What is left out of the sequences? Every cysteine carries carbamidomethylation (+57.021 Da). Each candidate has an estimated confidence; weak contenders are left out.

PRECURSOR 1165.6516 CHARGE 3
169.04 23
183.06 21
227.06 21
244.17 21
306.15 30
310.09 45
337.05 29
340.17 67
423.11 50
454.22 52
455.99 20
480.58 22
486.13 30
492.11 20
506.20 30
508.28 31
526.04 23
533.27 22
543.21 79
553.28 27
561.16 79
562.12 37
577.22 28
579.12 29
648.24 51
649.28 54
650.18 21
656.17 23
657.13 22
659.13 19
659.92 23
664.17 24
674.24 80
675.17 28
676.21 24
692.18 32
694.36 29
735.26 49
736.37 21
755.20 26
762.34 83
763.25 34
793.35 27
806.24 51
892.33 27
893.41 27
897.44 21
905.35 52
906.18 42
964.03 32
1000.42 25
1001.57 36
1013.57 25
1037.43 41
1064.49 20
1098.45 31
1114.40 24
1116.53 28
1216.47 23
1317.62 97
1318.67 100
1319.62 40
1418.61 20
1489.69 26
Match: SISSFGIPIVLPEIPASVVVATPALMVASAATVMR
Chance of being right: 0.90
Mods: none
Molecular formula: C159H268N38O45S2
Error: +1.1 ppm
Bond coverage: 14 of 34
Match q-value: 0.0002
Protein: Hat-trick, isoform D (htk, Q9VWP5)
Taxon: Drosophila melanogaster
Neutral mass: 3493.933 Da
Order taken from the database: S1-G6, P8-V10, P12-V20, P23-M26, T32-V33, M34-R35
Assignments: b2-H2O 183.06; y2 306.15; y4 506.20; b6-H2O 561.16; b6-H2O iso1 562.12; y5 577.22; b6 579.12; y6 648.24; b7-H2O 674.24; b7-H2O iso1 675.17; b7 692.18; y7 735.26; y7 iso1 736.37; y8 806.24; y9 905.35; b10 1001.57; b11 1114.40; y13 1317.62; y13 iso1 1318.67; y14 1418.61; y15 1489.69

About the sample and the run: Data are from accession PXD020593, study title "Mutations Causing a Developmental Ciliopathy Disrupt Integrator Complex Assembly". Organisms in this study: Drosophila melanogaster and Homo sapiens. Peptides were generated by digestion with trypsin. The mass spectrometer used for acquisition was Orbitrap Fusion. Fragment masses are of low resolution, good to about 0.5 m/z.